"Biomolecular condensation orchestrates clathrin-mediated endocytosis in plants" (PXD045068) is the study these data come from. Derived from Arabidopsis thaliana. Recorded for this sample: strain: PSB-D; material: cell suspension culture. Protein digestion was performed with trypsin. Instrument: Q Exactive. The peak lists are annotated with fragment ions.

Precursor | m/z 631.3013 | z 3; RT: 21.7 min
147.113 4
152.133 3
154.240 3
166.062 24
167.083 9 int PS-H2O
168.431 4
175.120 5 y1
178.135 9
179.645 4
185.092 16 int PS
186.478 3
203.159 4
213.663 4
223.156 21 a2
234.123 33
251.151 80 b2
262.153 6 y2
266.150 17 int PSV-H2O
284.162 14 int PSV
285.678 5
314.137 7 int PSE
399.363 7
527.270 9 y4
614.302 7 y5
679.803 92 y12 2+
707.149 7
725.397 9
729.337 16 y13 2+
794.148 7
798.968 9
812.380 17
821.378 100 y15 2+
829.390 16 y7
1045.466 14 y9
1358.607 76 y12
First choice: LHPSVPSESETNSHQSR 99%
Modified residues: none; Cleavages seen: 9 of 16; Observed mass: 1890.882 Da; Residues whose order the peaks leave open: L1-H2, P3-S4, P6-E8, S9-E10, T11-N12, H14-Q15